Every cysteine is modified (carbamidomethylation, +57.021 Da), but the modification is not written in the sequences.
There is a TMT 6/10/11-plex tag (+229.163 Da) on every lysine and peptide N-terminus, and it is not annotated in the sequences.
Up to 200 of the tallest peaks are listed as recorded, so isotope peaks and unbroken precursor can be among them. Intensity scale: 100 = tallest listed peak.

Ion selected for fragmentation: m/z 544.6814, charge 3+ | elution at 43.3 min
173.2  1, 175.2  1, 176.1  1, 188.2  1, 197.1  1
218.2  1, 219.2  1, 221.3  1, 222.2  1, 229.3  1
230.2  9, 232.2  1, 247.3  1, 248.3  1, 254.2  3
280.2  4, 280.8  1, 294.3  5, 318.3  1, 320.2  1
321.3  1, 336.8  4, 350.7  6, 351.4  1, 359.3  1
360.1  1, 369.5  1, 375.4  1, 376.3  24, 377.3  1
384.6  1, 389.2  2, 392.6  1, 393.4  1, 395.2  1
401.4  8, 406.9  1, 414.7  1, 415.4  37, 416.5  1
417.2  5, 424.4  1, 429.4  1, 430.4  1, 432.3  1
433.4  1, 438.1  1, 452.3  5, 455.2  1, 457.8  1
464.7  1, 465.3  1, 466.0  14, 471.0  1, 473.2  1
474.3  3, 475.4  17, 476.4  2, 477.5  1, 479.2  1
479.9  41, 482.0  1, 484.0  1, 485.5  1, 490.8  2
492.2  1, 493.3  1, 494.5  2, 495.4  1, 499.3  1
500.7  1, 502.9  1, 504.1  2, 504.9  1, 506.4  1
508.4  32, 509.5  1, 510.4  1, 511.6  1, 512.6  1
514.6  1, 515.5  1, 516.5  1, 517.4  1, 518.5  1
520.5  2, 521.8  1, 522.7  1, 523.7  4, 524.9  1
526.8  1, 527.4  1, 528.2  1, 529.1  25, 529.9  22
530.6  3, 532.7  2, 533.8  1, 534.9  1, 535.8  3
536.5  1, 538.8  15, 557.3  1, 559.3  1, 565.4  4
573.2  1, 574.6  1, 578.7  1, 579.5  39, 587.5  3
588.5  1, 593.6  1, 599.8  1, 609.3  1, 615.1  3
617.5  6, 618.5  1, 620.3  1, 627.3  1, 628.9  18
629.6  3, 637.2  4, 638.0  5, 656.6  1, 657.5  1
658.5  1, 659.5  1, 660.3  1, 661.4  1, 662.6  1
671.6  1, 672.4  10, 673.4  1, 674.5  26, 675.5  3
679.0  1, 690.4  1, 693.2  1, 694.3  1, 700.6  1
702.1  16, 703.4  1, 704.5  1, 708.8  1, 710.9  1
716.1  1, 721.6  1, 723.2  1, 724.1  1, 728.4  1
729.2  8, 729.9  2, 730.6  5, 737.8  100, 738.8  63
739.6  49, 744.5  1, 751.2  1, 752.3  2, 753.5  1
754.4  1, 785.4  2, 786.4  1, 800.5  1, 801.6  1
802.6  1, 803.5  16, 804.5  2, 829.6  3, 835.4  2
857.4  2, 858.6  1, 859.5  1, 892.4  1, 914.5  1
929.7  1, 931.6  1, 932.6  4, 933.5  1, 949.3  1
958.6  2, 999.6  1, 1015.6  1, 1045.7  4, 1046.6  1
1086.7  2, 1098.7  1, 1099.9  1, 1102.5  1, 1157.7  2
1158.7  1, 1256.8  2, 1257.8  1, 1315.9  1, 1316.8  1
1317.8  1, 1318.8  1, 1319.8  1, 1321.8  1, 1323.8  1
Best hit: KLEEGAAVK (confidence 99%)
PTMs: only the fixed ones | Bonds covered: 7 of 8 | From protein: CapZ-interacting protein (RCSD1, Q6JBY9)
Fragment annotation: b1++ = 294.3 | b2++ = 350.7 | y1 = 376.3 | y1 isotope = 377.3 | b3++ = 415.4 | y2 = 475.4 | y2 isotope = 476.4 | b4++ = 479.9 | b5++ = 508.4 | precursor-H2O+++ = 538.8 | b7++ = 579.5 | b1 = 587.5 | b1 isotope = 588.5 | y4 = 617.5 | y4 isotope = 618.5 | b8++ = 628.9 | y5 = 674.5 | y5 isotope = 675.5 | y6 = 803.5 | y6 isotope = 804.5 | b3 = 829.6 | y7 = 932.6 | y7 isotope = 933.5 | y8 = 1045.7 | y8 isotope = 1046.6 | b7 = 1157.7 | b7 isotope = 1158.7 | b8 = 1256.8 | b8 isotope = 1257.8

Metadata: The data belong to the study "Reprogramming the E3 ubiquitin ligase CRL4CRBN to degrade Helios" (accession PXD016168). organism=Homo sapiens. Proteins were proteolysed with trypsin. Instrument = Orbitrap Fusion Lumos; fragmentation = CID. Fragment masses are of low resolution, good to about 0.5 m/z.